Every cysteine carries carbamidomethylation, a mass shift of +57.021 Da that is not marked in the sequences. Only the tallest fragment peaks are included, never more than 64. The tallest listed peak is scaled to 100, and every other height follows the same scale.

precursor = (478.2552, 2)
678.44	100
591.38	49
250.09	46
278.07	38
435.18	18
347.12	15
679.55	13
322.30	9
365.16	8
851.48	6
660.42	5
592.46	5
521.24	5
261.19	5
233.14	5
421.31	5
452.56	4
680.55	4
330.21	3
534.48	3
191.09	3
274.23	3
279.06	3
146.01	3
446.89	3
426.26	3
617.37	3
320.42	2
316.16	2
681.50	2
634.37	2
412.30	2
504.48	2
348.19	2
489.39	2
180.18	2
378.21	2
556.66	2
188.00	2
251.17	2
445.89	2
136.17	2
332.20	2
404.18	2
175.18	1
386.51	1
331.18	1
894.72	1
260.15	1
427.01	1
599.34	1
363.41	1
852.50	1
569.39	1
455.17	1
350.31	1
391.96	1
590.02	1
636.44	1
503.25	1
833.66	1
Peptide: NYSGVLFR - very high, 99%
PTMs: none
Chemical formula: C44H66N12O12
Error: +3.7 ppm
Intensity explained: 78%
Bonds covered: 6 of 7
From protein: Outer membrane protein beta-barrel domain-containing protein (MXAN_4976, Q1D2J1)
Residues: 143-150
Precursor neutral mass: 954.496 Da
Order taken from the database: F7-R8
What each peak is:
mz,ion
250.09,a2
261.19,b2-NH3
278.07,b2
322.30,y2
347.12,b3-H2O
365.16,b3
421.31,y7++
435.18,y3
521.24,b5
534.48,y4
591.38,y5
592.46,y5 iso1
617.37,b6-NH3
634.37,b6
660.42,y6-H2O
678.44,y6
679.55,y6 iso1

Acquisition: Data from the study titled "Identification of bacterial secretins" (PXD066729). Recorded for this sample: organism: Myxococcus xanthus; strain: DK1622; material: cell envelope. Protein cleavage by trypsin. Note that the data were acquired on LTQ Orbitrap Elite with CID fragmentation. MS2 resolution: low (0.5 m/z tolerance).